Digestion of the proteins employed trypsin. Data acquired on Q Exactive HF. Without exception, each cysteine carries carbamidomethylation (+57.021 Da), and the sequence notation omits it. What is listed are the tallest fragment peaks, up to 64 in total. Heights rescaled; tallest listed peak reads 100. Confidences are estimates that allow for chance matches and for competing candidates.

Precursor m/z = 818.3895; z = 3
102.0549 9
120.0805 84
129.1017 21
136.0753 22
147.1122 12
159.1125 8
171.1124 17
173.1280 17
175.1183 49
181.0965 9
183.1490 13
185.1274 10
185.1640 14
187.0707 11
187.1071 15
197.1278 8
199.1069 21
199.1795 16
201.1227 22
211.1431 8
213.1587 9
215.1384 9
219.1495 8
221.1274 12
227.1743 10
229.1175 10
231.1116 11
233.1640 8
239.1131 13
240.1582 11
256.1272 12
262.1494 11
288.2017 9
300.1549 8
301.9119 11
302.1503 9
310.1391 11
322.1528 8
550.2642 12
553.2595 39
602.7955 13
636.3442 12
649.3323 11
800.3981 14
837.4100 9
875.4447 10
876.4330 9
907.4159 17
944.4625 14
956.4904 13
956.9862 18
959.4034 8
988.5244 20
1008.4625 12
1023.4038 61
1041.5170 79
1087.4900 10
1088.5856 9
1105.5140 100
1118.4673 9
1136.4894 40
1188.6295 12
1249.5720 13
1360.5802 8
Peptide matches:
1. LAGM(ox)EDGFGEILVPTEEVVEM(ox)R | 99%
Modified residues: oxidation on M4 and oxidation on M21
Theoretical neutral mass: 2452.1502 Da
Precursor error: -1.4 ppm
Bond coverage: 11 of 21
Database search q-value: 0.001
Neutral mass: 2452.147 Da
Explained peaks: 102.05 imm. E; 120.08 imm. F; 171.11 int(PT-CO); 175.12 y1+; 181.10 int(PT-H2O); 185.13 b2+; 185.16 int(LV-CO); 187.07 int(GE); 197.13 int(VP); 199.11 int(PT); 199.18 int(IL-CO); 201.12 int(EV-CO); 213.16 int(LV); 227.17 int(IL); 229.12 int(EV); 300.15 int(GEI); 322.15 y2+; 550.26 y4+; 553.26 y9++; 602.80 y10++; 649.33 y5+; 800.40 y14-NH3++; 907.42 y7+; 944.46 y8-CH4SO+; 959.40 b10-CH4SO+; 1008.46 y8+; 1023.40 b10+; 1041.52 y9-CH4SO+; 1105.51 y9+; 1136.49 b11+; 1249.57 b12+